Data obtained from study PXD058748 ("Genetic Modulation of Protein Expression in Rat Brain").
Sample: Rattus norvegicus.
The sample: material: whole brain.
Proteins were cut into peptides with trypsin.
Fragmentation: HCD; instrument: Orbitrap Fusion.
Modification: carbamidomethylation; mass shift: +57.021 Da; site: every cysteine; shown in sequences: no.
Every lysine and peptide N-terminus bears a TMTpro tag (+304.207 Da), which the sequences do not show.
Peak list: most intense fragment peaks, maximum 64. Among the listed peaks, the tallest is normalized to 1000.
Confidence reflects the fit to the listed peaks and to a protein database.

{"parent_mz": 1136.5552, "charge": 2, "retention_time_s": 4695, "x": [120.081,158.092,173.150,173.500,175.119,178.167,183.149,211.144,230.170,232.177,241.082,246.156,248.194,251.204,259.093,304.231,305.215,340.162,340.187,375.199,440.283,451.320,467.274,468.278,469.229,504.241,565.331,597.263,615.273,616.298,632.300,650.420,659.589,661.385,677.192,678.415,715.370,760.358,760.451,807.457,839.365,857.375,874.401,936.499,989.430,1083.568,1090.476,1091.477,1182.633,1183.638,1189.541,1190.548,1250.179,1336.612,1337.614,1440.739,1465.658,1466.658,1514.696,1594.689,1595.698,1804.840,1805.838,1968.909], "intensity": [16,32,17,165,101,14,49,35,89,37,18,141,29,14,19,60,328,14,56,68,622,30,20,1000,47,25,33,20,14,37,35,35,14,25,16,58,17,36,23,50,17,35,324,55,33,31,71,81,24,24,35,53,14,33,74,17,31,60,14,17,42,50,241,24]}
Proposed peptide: YPLEEFVTDNQQEEAR
Reliability: 0.99
Modifications: only the fixed ones | Calculated mass: 2271.0980 Da | Error: -0.9 ppm | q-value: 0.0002 | Taxon: Rattus norvegicus | Observed mass: 2271.096 Da
Peak assignments:
y1 +R 175.119
y2 +A 246.156
y3 +E 375.199
y4 +E 504.241
y5 +Q 632.300
y6 +Q 760.358
y7 +N 874.401
y8 +D 989.430
y9 +T 1090.476
y10 +V 1189.541
y11 +F 1336.612
y12 +E 1465.658
y13 +E 1594.689
y15 +PL 1804.840
b1 +Y 468.278
b2 +P 565.331
b3 +L 678.415
b4 +E 807.457
b5 +E 936.499
b6 +F 1083.568
b7 +V 1182.633
y1-NH3 158.092
y5-NH3 615.273
y7-NH3 857.375
a1 440.283
a3 650.420
internal PL-CO 183.149
internal PL 211.144
internal EE-H2O 241.082
internal EE 259.093
internal PLE 340.187
internal PLEE 469.229
internal PLEEF 616.298
internal PLEEFV 715.370
Imm-F 120.081
tag ion 305.215
y9 13C 1091.477
b7 13C 1183.638